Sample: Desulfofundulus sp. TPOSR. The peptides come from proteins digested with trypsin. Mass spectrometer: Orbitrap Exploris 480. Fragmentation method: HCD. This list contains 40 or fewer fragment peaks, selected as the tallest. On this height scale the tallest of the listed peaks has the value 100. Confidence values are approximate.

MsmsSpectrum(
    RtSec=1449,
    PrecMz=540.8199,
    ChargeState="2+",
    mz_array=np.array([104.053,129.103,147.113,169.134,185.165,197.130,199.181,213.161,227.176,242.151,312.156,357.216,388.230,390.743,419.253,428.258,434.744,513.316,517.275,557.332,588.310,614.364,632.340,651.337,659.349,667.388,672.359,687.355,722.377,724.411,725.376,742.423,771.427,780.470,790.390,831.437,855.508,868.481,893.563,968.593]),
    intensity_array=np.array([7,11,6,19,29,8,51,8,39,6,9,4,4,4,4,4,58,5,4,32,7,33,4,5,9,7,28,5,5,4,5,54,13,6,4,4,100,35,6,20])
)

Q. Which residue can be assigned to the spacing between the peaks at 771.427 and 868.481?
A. For a gap of 97.054, the match is proline (P), with residue mass 97.053.

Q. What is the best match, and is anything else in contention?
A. VLPVDPELAK
Probability: 99%
Other candidates: none

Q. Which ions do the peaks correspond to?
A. y1-H2O (129.103), y1 (147.113), a2 (185.165), b2 (213.161), internal PVD (312.156), y8^2 (434.744), y5 (557.332), internal PVDPEL (651.337), y6 (672.359), y7 (771.427), y8 (868.481)